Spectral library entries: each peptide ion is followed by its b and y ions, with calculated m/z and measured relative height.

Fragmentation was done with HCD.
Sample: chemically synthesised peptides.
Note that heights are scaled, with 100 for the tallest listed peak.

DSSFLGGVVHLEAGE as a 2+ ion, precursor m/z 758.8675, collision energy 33
148.060,74(y1) 203.066,49(b2) 205.082,85(y2) 276.119,33(y3) 290.098,74(b3) 405.162,5(y4)
437.167,46(b4) 518.246,10(y5) 550.251,13(b5) 655.305,82(y6) 754.373,23(y7) 853.441,8(y8)
862.430,3(b9) 910.463,21(y9) 967.484,100(y10) 999.489,5(b10) 1080.568,33(y11) 1112.573,3(b11)
1241.616,5(b12) 1314.669,8(y13)

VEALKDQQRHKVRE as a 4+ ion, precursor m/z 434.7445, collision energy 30
229.118,13(b2) 300.155,1(b3) 334.696,1(y5++) 360.872,2(y8+++) 403.230,2(y3) 412.746,2(y6++)
441.913,18(y10+++) 476.775,4(y7++) 479.608,25(y11+++) 503.287,100(y12+++) 531.325,2(y4) 540.805,23(y8++)
546.301,76(y13+++) 598.318,41(y9++) 662.366,48(y10++) 668.384,3(y5) 718.908,13(y11++) 754.426,2(y12++)

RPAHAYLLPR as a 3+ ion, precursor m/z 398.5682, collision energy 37
175.119,38(y1) 231.632,91(b4++) 254.161,18(b2) 267.151,22(b5++) 272.172,54(y2) 325.198,100(b3)
348.682,5(b6++) 385.256,35(y3) 462.257,66(b4) 498.340,64(y4) 533.294,26(b5) 661.403,38(y5)
696.358,7(b6) 732.440,22(y6) 809.442,1(b7) 869.499,1(y7) 940.536,1(y8)

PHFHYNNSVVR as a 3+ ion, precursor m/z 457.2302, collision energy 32
175.119,71(y1) 235.119,99(b2) 260.127,22(b4++) 274.187,49(y2) 341.658,5(b5++) 373.256,46(y3)
382.187,27(b3) 398.680,35(b6++) 455.701,18(b7++) 460.288,73(y4) 494.752,50(y8++) 499.217,9(b8++)
519.246,55(b4) 568.286,24(y9++) 574.331,90(y5) 636.815,53(y10++) 682.310,9(b5) 688.374,91(y6)
796.353,3(b6) 851.437,100(y7) 988.496,58(y8) 1135.564,13(y9)

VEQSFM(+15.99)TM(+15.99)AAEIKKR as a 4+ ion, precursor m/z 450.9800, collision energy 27
175.119,11(y1) 229.118,49(b2) 272.700,20(y4++) 303.214,7(y2) 337.221,4(y5++) 355.202,8(y9+++)
357.177,9(b3) 372.740,11(y6++) 404.214,6(y10+++) 408.259,46(y7++) 431.309,11(y3) 444.209,13(b4)
453.237,16(y11+++) 481.776,40(y8++) 524.934,5(y13+++) 532.300,100(y9++) 544.393,9(y4) 591.277,13(b5)
605.818,49(y10++) 673.436,12(y5) 679.352,11(y11++) 722.868,18(y12++) 738.313,1(b6) 744.473,9(y6)
815.510,12(y7) 962.545,1(y8) 1063.593,2(y9)

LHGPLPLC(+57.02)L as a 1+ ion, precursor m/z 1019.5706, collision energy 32
251.150,28(b2) 292.133,36(y2) 308.172,11(b3) 405.224,18(b4) 502.269,100(y4) 518.309,56(b5)
615.361,9(b6) 712.406,12(y6) 728.445,14(b7) 769.428,27(y7) 888.476,9(b8) 906.487,29(y8)

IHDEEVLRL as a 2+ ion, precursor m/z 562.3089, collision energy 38
132.102,2(y1) 251.150,33(b2) 288.203,5(y2) 366.177,6(b3) 401.287,5(y3) 496.762,4(b8++)
500.355,10(y4) 505.767,49(y8++) 624.262,1(b5) 629.398,13(y5) 723.331,2(b6) 758.441,39(y6)
873.468,100(y7) 1010.527,7(y8)